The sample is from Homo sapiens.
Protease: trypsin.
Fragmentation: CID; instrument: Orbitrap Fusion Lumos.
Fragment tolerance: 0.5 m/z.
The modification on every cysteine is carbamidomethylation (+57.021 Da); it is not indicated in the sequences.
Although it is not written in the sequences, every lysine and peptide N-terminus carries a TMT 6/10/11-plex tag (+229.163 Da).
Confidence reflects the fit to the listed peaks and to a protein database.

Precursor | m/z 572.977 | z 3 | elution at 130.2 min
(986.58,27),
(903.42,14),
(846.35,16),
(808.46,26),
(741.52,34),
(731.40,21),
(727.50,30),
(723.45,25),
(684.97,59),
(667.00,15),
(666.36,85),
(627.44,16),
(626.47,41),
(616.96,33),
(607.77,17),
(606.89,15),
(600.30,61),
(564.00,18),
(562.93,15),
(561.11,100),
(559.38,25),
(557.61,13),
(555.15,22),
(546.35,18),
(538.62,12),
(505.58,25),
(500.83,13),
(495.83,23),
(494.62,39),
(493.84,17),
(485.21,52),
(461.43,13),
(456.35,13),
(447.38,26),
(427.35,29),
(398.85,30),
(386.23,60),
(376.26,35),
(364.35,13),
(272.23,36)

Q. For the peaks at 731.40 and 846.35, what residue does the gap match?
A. Gap 114.95: aspartate (D), residue mass 115.03.

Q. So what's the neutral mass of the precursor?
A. It is 1715.909 Da, since (m/z − 1.00728) × 3 gives that value.

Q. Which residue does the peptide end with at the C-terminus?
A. The residue is arginine (R).

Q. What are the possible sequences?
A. LIGLTSGDMDVNPR
Estimated confidence: 0.99

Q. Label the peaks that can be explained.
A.
y2 272.23
y3 386.23
b7-H2O++ 427.35
b2 456.35
y4 485.21
b8++ 493.84
y10++ 546.35
b9++ 559.38
y5 600.30
b10++ 616.96
b4 626.47
b4 isotope 627.44
b11++ 666.36
b12++ 723.45
b5 727.50
y6 731.40
y7 846.35
y8 903.42
b8 986.58

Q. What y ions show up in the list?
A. y2, y3, y4, y5, y6, y7, y8 and y10.

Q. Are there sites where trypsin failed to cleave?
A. Missed cleavages: none.